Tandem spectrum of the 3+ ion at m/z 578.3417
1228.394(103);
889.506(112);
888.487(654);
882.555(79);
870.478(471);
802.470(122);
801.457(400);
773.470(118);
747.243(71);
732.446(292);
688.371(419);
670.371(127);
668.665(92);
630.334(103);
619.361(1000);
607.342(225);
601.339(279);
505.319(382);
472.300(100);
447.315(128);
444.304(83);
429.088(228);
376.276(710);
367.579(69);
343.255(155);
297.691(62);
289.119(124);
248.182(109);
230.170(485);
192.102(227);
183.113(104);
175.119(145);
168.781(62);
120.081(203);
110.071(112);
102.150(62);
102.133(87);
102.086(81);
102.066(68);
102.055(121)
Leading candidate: (+229.16)-LEESLSIINEK(+229.16)
Probability correct: 99%
Other contenders: nothing close
Molecular formula: C71[13C]8H135N15[15N]2O25; Monoisotopic mass: 1732.0024 Da; Error: +0.5 ppm; Matched intensity: 65%; Cleavages seen: 10 of 10; Protein match: Protein phosphatase 1 regulatory subunit 21 (Ppp1r21, F1LYZ8); Position in protein: 215-225; Taxon: Rattus norvegicus
Assignments:
1228.394(103) = n/a;
889.506(112) = n/a;
888.487(654) = b6;
882.555(79) = n/a;
870.478(471) = b6-H2O;
802.470(122) = n/a;
801.457(400) = b5;
773.470(118) = n/a;
747.243(71) = n/a;
732.446(292) = y4;
688.371(419) = b4;
670.371(127) = n/a;
668.665(92) = n/a;
630.334(103) = n/a;
619.361(1000) = y3;
607.342(225) = n/a;
601.339(279) = b3;
505.319(382) = y2;
472.300(100) = b2;
447.315(128) = n/a;
444.304(83) = a2;
429.088(228) = n/a;
376.276(710) = y1;
367.579(69) = n/a;
343.255(155) = b1;
297.691(62) = n/a;
289.119(124) = n/a;
248.182(109) = n/a;
230.170(485) = cleaved tag;
192.102(227) = n/a;
183.113(104) = n/a;
175.119(145) = n/a;
168.781(62) = n/a;
120.081(203) = n/a;
110.071(112) = n/a;
102.150(62) = n/a;
102.133(87) = n/a;
102.086(81) = n/a;
102.066(68) = n/a;
102.055(121) = imm. E

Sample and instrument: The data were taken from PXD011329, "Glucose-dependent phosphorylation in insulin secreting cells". The analysed material came from Rattus norvegicus. The study asks how glucose stimulation changes protein phosphorylation and kinase activity over time in insulin-secreting rat beta-cells. INS-1E cells were exposed to high glucose (16.7 mM) or kept at low glucose (2.5 mM) for 5, 30 and 60 min. Samples were TMT10plex-multiplexed, so each run holds several conditions, and both phospho-enriched and non-enriched fractions were analysed. The sample: strain: INS-1E; material: cell lysate; medium: Krebs-Ringer bicarbonate HEPES buffer; multiplexed conditions: high glucose 16.7 mM and low glucose 2.5 mM at 5, 30 and 60 min. The peptides result from digestion with trypsin. Data acquired on LTQ Orbitrap Elite.